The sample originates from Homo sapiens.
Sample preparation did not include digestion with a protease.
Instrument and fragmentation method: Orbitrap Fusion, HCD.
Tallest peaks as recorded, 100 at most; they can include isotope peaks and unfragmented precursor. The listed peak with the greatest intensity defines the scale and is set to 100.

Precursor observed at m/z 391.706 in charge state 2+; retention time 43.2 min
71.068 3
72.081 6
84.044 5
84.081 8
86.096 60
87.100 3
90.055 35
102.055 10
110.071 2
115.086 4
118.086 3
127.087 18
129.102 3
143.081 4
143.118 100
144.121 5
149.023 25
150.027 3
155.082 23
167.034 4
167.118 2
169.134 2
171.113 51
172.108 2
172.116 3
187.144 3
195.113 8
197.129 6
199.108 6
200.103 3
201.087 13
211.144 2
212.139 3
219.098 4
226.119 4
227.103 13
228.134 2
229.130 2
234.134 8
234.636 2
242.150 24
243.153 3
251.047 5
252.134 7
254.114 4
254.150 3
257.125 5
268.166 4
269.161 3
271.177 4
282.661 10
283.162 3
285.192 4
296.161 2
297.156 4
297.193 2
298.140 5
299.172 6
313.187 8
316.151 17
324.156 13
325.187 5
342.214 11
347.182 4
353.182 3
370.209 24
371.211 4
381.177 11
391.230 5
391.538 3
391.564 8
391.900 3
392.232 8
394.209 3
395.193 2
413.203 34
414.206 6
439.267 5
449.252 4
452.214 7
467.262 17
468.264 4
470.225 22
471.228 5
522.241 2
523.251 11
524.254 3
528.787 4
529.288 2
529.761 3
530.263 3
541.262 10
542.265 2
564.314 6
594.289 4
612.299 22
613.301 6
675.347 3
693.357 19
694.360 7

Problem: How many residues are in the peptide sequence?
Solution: 9 residues.

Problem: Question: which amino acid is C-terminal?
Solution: Alanine, A.

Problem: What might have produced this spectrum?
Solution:
  GLAAGPPEA | almost certain, 99%

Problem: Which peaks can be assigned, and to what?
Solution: {"84.04": "immonium E-H2O", "86.10": "immonium L/I", "87.10": "immonium L/I 13C", "90.06": "y1", "102.06": "immonium E", "115.09": "int(AA-CO)", "127.09": "int(GP-CO)", "143.08": "int(AA)", "143.12": "a2", "144.12": "a2 13C", "155.08": "int(GP)", "167.12": "int(PP-CO)", "171.11": "b2", "172.12": "b2 13C", "195.11": "int(PP)", "199.11": "int(PE-CO)", "200.10": "int(AAG)", "201.09": "y2-H2O", "219.10": "y2", "226.12": "int(AGP)", "227.10": "int(PE)", "242.15": "b3", "243.15": "b3 13C", "252.13": "int(GPP)", "285.19": "a4", "297.16": "int(AAGP)", "298.14": "y3-H2O", "313.19": "b4", "316.15": "y3", "324.16": "int(PPE)", "342.21": "a5", "370.21": "b5", "371.21": "b5 13C", "381.18": "int(GPPE)", "395.19": "y4-H2O", "413.20": "y4", "414.21": "y4 13C", "439.27": "a6", "449.25": "b6-H2O", "452.21": "y5-H2O", "467.26": "b6", "468.26": "b6 13C", "470.23": "y5", "471.23": "y5 13C", "523.25": "y6-H2O", "524.25": "y6-H2O 13C", "541.26": "y6", "542.27": "y6 13C", "564.31": "b7", "594.29": "y7-H2O", "612.30": "y7", "613.30": "y7 13C", "675.35": "b8-H2O", "693.36": "b8", "694.36": "b8 13C"}

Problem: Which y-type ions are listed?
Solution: y1, y2, y3, y4, y5, y6 and y7.

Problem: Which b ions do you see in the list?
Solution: b2, b3, b4, b5, b6, b7 and b8.

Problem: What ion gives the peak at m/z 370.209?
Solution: Ion: b5. m/z: 370.209. Corresponds to the first 5 residues (GLAAG), charge 1+.

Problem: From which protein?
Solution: FLYWCH family member 2 (FLYWCH2, Q96CP2), residues 116 to 124.